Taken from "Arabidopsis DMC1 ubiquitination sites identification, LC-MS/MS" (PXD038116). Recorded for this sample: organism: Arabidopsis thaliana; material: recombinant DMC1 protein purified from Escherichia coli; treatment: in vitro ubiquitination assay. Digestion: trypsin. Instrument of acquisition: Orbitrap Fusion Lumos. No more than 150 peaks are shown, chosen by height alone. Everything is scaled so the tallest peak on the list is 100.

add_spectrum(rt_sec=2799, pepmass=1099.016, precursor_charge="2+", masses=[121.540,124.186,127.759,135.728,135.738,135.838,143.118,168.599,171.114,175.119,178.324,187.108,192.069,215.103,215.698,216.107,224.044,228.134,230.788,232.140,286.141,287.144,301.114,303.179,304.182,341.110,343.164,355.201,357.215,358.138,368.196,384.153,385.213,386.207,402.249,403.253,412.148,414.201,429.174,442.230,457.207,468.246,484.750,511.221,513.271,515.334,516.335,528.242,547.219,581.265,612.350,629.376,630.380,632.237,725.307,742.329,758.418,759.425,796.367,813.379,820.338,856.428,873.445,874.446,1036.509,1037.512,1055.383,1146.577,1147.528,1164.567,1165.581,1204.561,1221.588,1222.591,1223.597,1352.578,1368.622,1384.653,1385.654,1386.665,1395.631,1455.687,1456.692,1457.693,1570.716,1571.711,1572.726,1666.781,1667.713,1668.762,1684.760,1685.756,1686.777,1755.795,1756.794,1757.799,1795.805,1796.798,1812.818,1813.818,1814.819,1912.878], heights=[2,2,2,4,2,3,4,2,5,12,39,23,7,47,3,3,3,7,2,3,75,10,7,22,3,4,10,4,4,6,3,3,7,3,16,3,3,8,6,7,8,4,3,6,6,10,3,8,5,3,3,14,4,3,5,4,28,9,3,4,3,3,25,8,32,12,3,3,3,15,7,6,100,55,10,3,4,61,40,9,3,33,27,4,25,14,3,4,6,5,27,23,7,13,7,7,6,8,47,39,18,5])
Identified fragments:
175.119  y1
303.179  y2
402.249  y3
515.334  y4
629.376  y5
758.418  y6
873.445  y7
1036.509  y8
1164.567  y9
1221.588  y10
1384.653  y11
1455.687  y12
1570.716  y13
1684.760  y14
1755.795  y15
1812.818  y16
215.103  b2
286.141  b3
385.213  b4
442.230  b5
513.271  b6
813.379  b9
612.350  y5-NH3
1204.561  y10-NH3
725.307  b8-NH3
187.108  a2
357.215  a4
143.118  internal VA-CO
171.114  internal VA
228.134  internal NL
301.114  internal AND
358.138  internal GAND
216.107  b2 13C
287.144  b3 13C
304.182  y2 13C
403.253  y3 13C
516.335  y4 13C
630.380  y5 13C
759.425  y6 13C
874.446  y7 13C
1037.512  y8 13C
1222.591  y10 13C
1223.597  y10 13C2
1385.654  y11 13C
1386.665  y11 13C2
1456.692  y12 13C
1457.693  y12 13C2
1571.711  y13 13C
1572.726  y13 13C2
1685.756  y14 13C
1756.794  y15 13C
1757.799  y15 13C2
1813.818  y16 13C
1814.819  y16 13C2
Potential peptides:
  DVAVGANDAYGQYDENLVQR | almost certain
Mods: none
Formula: C93H141N27O35
Calculated mass: 2196.0083 Da
Cleavages seen: 18 of 19
Measured neutral mass: 2196.017 Da
Termini: one end was not made by the enzyme
Residues the ladder does not order: D1-V2